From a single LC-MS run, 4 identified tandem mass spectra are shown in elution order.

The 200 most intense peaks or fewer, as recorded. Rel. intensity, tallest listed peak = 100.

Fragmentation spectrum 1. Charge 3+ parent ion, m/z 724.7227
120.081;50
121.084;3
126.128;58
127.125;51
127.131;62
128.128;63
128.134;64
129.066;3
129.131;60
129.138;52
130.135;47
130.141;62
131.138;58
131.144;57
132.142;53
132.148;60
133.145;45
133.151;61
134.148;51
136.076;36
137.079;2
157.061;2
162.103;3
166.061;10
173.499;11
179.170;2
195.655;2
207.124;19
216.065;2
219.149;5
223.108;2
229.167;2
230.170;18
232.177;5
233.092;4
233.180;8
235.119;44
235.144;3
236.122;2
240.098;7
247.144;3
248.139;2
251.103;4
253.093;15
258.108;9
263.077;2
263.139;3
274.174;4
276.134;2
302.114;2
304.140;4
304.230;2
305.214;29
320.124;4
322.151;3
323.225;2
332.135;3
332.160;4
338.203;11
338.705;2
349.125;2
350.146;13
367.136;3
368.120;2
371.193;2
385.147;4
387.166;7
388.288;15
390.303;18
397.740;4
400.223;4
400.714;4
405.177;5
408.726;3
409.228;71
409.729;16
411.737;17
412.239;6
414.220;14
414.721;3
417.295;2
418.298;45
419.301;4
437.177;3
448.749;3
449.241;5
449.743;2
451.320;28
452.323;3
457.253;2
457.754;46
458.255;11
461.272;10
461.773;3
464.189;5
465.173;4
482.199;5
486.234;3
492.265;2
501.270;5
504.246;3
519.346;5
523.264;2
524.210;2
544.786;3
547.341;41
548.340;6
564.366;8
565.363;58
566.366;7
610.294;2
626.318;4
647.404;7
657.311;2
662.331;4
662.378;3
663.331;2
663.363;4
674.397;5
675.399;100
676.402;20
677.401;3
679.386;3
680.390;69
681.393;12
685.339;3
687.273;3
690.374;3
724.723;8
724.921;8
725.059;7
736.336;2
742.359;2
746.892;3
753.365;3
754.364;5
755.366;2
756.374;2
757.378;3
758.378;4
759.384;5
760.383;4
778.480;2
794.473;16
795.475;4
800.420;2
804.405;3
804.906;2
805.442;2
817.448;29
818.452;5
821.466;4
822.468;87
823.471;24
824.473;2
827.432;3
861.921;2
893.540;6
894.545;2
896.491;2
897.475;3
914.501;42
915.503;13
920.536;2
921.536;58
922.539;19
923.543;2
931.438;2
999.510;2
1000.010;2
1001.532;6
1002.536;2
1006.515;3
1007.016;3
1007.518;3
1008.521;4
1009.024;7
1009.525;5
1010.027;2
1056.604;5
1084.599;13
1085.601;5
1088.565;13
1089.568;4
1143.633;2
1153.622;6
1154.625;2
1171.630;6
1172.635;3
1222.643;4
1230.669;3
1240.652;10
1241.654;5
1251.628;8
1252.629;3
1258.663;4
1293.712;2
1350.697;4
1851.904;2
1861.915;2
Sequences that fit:
* [TMTpro]-IEQFVYSSPHDNK[TMTpro] - 99%
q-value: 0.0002
From protein: Serine--tRNA ligase, cytoplasmic (Sars1, Q6P799)
Neutral mass: 2171.146 Da
Order not shown by the fragments: none
Peak annotations: 120.081 [immonium F], 121.084 [immonium F 13C], 126.128 [reporter], 127.125 [reporter], 127.131 [reporter], 128.128 [reporter], 128.134 [reporter], 129.131 [reporter], 129.138 [reporter], 130.135 [reporter], 130.141 [reporter], 131.138 [reporter], 131.144 [reporter], 132.142 [reporter], 132.148 [reporter], 133.145 [reporter], 133.151 [reporter], 134.148 [reporter], 136.076 [immonium Y], 137.079 [immonium Y 13C], 207.124 [internal-PH-CO], 219.149 [internal-FV-CO], 223.108 [internal-YS-CO], 233.092 [internal-YS-H2O], 235.119 [internal-PH], 235.144 [internal-VY-CO], 236.122 [internal-PH 13C], 240.098 [internal-EQ-H2O], 247.144 [internal-FV], 248.139 [internal-QF-CO], 251.103 [internal-YS], 253.093 [internal-HD], 258.108 [internal-EQ], 263.139 [internal-VY], 276.134 [internal-QF], 304.140 [internal-SPH-H2O], 305.214 [tag ion], 322.151 [internal-SPH], 350.146 [internal-PHD], 367.136 [internal-HDN], 387.166 [internal-EQF-H2O], 390.303 [a1], 400.223 [y4-H2O²⁺], 400.714 [y4-NH3²⁺], 405.177 [internal-EQF], 409.228 [y4²⁺], 409.729 [y4²⁺ 13C], 418.298 [b1], 419.301 [b1 13C], 437.177 [internal-SPHD], 448.749 [y5-H2O²⁺], 449.241 [y5-NH3²⁺], 449.743 [y5-NH3²⁺ 13C], 451.320 [y1], 452.323 [y1 13C], 457.754 [y5²⁺], 458.255 [y5²⁺ 13C], 464.189 [internal-PHDN], 492.265 [y6-H2O²⁺], 501.270 [y6²⁺], 504.246 [internal-EQFV], 519.346 [a2], 544.786 [y7²⁺], 547.341 [b2], 548.340 [b2 13C], 565.363 [y2], 566.366 [y2 13C], 626.318 [y8²⁺], 647.404 [a3], 662.378 [y3-H2O], 663.363 [y3-NH3], 675.399 [b3], 676.402 [b3 13C], 677.401 [b3 13C2], 680.390 [y3], 681.393 [y3 13C], 724.723 [parent³⁺], 725.059 [parent³⁺ 13C], 746.892 [b10²⁺], 794.473 [a4], 795.475 [a4 13C], 800.420 [y4-NH3], 804.405 [b11²⁺], 804.906 [b11²⁺ 13C], 805.442 [b4-NH3], 817.448 [y4], 818.452 [y4 13C], 822.468 [b4], 823.471 [b4 13C], 824.473 [b4 13C2], 893.540 [a5], 894.545 [a5 13C], 896.491 [y5-H2O], 897.475 [y5-NH3], 914.501 [y5], 915.503 [y5 13C], 921.536 [b5], 922.539 [b5 13C], 923.543 [b5 13C2], 1001.532 [y6], 1002.536 [y6 13C], 1056.604 [a6], 1084.599 [b6], 1085.601 [b6 13C], 1088.565 [y7], 1089.568 [y7 13C], 1143.633 [a7], 1153.622 [b7-H2O], 1154.625 [b7-H2O 13C], 1171.630 [b7], 1172.635 [b7 13C], 1230.669 [a8], 1240.652 [b8-H2O], 1241.654 [b8-H2O 13C], 1251.628 [y8], 1252.629 [y8 13C], 1258.663 [b8], 1350.697 [y9]

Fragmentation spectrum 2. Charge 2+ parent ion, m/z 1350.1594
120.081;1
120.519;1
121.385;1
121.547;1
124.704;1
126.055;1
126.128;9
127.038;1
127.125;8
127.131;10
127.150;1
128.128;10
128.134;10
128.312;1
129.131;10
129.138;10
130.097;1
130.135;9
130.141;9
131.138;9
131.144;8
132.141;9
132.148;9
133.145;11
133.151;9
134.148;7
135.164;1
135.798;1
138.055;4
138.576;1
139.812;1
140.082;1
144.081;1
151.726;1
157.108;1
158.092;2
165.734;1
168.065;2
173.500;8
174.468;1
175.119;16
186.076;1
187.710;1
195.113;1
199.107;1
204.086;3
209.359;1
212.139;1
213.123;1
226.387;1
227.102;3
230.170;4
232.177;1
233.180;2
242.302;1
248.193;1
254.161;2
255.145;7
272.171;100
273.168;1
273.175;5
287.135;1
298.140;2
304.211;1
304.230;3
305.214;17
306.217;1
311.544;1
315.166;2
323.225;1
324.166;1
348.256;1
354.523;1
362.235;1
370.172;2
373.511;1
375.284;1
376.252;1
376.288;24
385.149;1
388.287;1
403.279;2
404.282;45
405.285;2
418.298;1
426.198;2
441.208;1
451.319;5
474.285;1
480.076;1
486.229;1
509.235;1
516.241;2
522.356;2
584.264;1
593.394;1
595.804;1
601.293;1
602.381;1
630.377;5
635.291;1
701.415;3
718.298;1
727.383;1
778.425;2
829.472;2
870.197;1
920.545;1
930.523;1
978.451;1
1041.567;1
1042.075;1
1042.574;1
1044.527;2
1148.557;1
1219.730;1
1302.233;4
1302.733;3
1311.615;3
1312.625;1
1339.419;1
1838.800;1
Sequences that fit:
* [TMTpro]-VPEAQTGQASDYGLFLSDEDPR - 99%
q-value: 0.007
From protein: Talin 2 (Tln2, D3ZA84)
Neutral mass: 2698.304 Da
Order not shown by the fragments: P2-E3, G7-D11, G13-L14, F15-L16, S17-D18, E19-D20
Peak annotations: 120.081 [immonium F], 126.128 [reporter], 127.125 [reporter], 127.131 [reporter], 128.128 [reporter], 128.134 [reporter], 129.131 [reporter], 129.138 [reporter], 130.135 [reporter], 130.141 [reporter], 131.138 [reporter], 131.144 [reporter], 132.141 [reporter], 132.148 [reporter], 133.145 [reporter], 133.151 [reporter], 134.148 [reporter], 135.164 [reporter], 157.108 [y1-H2O], 158.092 [y1-NH3], 175.119 [y1], 199.107 [internal-PE-CO], 227.102 [internal-PE], 254.161 [y2-H2O], 255.145 [y2-NH3], 272.171 [y2], 273.175 [y2 13C], 287.135 [internal-QTG], 298.140 [internal-PEA], 305.214 [tag ion], 306.217 [tag ion 13C], 370.172 [y3-NH3], 376.288 [a1], 404.282 [b1], 405.285 [b1 13C], 426.198 [internal-PEAQ], 516.241 [y4], 584.264 [internal-PEAQTG], 602.381 [a3], 630.377 [b3], 701.415 [b4], 718.298 [y6], 829.472 [b5], 930.523 [b6], 978.451 [y8], 1148.557 [y10], 1311.615 [y11], 1312.625 [y11 13C]

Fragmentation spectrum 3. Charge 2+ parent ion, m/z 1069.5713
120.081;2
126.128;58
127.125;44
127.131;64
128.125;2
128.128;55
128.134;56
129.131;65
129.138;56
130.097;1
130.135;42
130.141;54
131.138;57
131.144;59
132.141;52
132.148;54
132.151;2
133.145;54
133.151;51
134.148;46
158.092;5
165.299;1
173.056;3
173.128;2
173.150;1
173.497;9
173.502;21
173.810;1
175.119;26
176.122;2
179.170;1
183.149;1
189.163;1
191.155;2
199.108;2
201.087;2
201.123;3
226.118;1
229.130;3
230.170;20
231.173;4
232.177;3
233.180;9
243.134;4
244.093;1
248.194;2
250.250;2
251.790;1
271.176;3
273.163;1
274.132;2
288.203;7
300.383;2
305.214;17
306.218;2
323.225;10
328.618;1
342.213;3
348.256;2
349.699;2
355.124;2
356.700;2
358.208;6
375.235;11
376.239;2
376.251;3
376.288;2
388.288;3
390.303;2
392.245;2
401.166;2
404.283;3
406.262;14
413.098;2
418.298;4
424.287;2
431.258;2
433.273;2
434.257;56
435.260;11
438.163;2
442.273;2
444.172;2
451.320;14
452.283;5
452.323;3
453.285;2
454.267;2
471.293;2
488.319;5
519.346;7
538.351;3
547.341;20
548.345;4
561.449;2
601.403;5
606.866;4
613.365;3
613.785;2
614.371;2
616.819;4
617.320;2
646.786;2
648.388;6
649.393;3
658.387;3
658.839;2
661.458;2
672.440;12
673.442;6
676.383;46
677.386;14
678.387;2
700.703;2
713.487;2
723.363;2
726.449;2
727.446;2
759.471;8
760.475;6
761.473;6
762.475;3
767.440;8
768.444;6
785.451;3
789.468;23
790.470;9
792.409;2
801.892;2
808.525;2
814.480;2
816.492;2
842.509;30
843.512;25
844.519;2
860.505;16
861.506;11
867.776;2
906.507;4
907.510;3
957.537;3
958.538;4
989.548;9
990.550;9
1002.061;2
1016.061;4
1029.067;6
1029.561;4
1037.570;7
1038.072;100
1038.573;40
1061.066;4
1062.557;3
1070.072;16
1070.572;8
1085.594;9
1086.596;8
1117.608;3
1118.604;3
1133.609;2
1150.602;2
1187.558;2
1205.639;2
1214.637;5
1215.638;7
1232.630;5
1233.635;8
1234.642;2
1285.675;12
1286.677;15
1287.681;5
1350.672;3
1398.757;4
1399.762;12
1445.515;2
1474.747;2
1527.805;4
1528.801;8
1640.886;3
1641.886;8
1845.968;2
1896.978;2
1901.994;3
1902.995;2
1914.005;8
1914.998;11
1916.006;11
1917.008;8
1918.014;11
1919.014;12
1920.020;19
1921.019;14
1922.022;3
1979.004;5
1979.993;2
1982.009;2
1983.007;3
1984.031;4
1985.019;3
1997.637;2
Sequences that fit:
* [TMTpro]-EIEIAEQDM[Oxidation]SALISLR - 99%
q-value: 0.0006
From protein: S-adenosylhomocysteine hydrolase-like protein 1 (Ahcyl1, B5DFN2)
Neutral mass: 2137.128 Da
Order not shown by the fragments: none
Peak annotations: 126.128 [reporter], 127.125 [reporter], 127.131 [reporter], 128.125 [reporter], 128.128 [reporter], 128.134 [reporter], 129.131 [reporter], 129.138 [reporter], 130.135 [reporter], 130.141 [reporter], 131.138 [reporter], 131.144 [reporter], 132.141 [reporter], 132.148 [reporter], 132.151 [reporter], 133.145 [reporter], 133.151 [reporter], 134.148 [reporter], 158.092 [y1-NH3], 173.128 [internal-IS-CO], 175.119 [y1], 176.122 [y1 13C], 201.087 [internal-AE], 201.123 [internal-IS], 243.134 [internal-IE], 244.093 [internal-QD], 271.176 [y2-NH3], 288.203 [y2], 305.214 [tag ion], 306.218 [tag ion 13C], 358.208 [y3-NH3], 375.235 [y3], 376.239 [y3 13C], 406.262 [a1], 434.257 [b1], 435.260 [b1 13C], 444.172 [internal-AEQD], 471.293 [y4-NH3], 488.319 [y4], 519.346 [a2], 547.341 [b2], 548.345 [b2 13C], 601.403 [y5], 648.388 [a3], 649.393 [a3 13C], 672.440 [y6], 673.442 [y6 13C], 676.383 [b3], 677.386 [b3 13C], 678.387 [b3 13C2], 723.363 [y13-NH3²⁺], 759.471 [y7], 760.475 [y7 13C], 761.473 [a4], 762.475 [a4 13C], 789.468 [b4], 790.470 [b4 13C], 842.509 [y8-CH4SO], 843.512 [y8-CH4SO 13C], 844.519 [y8-CH4SO 13C2], 860.505 [b5], 861.506 [b5 13C], 906.507 [y8], 907.510 [y8 13C], 957.537 [y9-CH4SO], 958.538 [y9-CH4SO 13C], 989.548 [b6], 990.550 [b6 13C], 1037.570 [parent-CH4SO²⁺], 1061.066 [parent-NH3²⁺], 1085.594 [y10-CH4SO], 1086.596 [y10-CH4SO 13C], 1117.608 [b7], 1118.604 [b7 13C], 1214.637 [y11-CH4SO], 1215.638 [y11-CH4SO 13C], 1232.630 [b8], 1285.675 [y12-CH4SO], 1286.677 [y12-CH4SO 13C], 1287.681 [y12-CH4SO 13C2], 1398.757 [y13-CH4SO], 1527.805 [y14-CH4SO], 1640.886 [y15-CH4SO]

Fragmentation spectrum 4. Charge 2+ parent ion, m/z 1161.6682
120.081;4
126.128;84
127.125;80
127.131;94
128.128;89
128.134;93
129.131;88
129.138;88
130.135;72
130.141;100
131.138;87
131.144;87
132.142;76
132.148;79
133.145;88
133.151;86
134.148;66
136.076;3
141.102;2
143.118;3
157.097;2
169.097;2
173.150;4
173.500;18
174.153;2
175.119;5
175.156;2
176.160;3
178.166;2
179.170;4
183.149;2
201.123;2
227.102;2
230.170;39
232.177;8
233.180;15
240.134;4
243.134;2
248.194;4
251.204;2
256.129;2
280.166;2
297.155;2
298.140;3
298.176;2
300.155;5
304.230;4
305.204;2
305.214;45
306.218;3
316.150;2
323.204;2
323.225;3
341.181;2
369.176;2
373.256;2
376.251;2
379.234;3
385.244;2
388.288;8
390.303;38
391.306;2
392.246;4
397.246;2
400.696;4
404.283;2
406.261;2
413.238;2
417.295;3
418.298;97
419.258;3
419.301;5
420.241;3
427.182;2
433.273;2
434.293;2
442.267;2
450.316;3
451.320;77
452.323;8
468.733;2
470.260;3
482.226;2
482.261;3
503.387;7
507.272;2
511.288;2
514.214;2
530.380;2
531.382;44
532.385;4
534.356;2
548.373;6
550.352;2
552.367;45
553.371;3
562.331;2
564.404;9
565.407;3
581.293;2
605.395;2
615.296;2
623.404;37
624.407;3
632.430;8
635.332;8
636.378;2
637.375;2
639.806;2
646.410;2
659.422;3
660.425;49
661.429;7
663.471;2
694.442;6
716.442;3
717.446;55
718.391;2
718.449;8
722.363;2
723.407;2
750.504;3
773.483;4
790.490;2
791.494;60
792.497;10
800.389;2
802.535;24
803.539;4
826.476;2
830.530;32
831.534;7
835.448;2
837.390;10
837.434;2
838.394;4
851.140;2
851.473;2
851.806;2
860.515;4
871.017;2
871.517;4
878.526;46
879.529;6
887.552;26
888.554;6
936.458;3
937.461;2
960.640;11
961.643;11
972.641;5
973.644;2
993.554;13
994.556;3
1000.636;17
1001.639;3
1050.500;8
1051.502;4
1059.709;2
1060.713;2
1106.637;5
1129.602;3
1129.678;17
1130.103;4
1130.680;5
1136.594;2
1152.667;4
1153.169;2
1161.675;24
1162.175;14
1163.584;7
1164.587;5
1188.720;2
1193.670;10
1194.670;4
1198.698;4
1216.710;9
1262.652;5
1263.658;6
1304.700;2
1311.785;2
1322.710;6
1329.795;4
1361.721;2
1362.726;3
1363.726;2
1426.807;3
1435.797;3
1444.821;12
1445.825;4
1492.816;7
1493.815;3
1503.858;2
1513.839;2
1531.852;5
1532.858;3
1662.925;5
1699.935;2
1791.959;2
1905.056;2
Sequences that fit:
* [TMTpro]-LLEGIGLESLDSPAATK[TMTpro] - 99%
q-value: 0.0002
From protein: DnaJ heat shock protein family (Hsp40) member C13 (Dnajc13, A0A8I6AFJ7)
Neutral mass: 2321.322 Da
Order not shown by the fragments: none
Peak annotations: 126.128 [reporter], 127.125 [reporter], 127.131 [reporter], 128.128 [reporter], 128.134 [reporter], 129.131 [reporter], 129.138 [reporter], 130.135 [reporter], 130.141 [reporter], 131.138 [reporter], 131.144 [reporter], 132.142 [reporter], 132.148 [reporter], 133.145 [reporter], 133.151 [reporter], 134.148 [reporter], 141.102 [internal-PA-CO], 169.097 [internal-PA], 201.123 [internal-SL], 240.134 [internal-PAA], 243.134 [internal-LE], 256.129 [internal-SPA], 298.140 [internal-SLD-H2O], 300.155 [internal-LEG], 305.214 [tag ion], 306.218 [tag ion 13C], 316.150 [internal-SLD], 341.181 [internal-PAAT], 390.303 [a1], 391.306 [a1 13C], 413.238 [internal-LEGI], 418.298 [b1], 419.301 [b1 13C], 434.293 [y1-NH3], 451.320 [y1], 452.323 [y1 13C], 503.387 [a2], 531.382 [b2], 532.385 [b2 13C], 534.356 [y2-H2O], 552.367 [y2], 553.371 [y2 13C], 605.395 [y3-H2O], 623.404 [y3], 624.407 [y3 13C], 632.430 [a3], 660.425 [b3], 661.429 [b3 13C], 694.442 [y4], 717.446 [b4], 718.449 [b4 13C], 773.483 [y5-H2O], 791.494 [y5], 792.497 [y5 13C], 802.535 [a5], 803.539 [a5 13C], 830.530 [b5], 831.534 [b5 13C], 860.515 [y6-H2O], 878.526 [y6], 879.529 [y6 13C], 887.552 [b6], 888.554 [b6 13C], 972.641 [a7], 973.644 [a7 13C], 993.554 [y7], 994.556 [y7 13C], 1000.636 [b7], 1001.639 [b7 13C], 1106.637 [y8], 1129.678 [b8], 1130.680 [b8 13C], 1152.667 [parent-H2O²⁺], 1153.169 [parent-H2O²⁺ 13C], 1161.675 [parent²⁺], 1162.175 [parent²⁺ 13C], 1188.720 [a9], 1193.670 [y9], 1194.670 [y9 13C], 1198.698 [b9-H2O], 1216.710 [b9], 1304.700 [y10-H2O], 1311.785 [b10-H2O], 1322.710 [y10], 1329.795 [b10], 1426.807 [b11-H2O], 1435.797 [y11], 1444.821 [b11], 1445.825 [b11 13C], 1492.816 [y12], 1493.815 [y12 13C], 1503.858 [a12], 1513.839 [b12-H2O], 1531.852 [b12], 1532.858 [b12 13C], 1662.925 [y14], 1699.935 [b14], 1791.959 [y15], 1905.056 [y16]

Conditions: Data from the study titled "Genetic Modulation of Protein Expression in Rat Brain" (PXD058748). Organism: Rattus norvegicus. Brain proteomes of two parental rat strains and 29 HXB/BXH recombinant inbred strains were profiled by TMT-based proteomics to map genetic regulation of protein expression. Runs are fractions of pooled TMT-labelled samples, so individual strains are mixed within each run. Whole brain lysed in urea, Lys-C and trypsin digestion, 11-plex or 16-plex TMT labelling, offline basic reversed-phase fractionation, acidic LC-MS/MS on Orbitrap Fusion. Sample conditions: material: whole brain. Proteolysis: trypsin. Fragmentation: HCD; instrument: Orbitrap Fusion.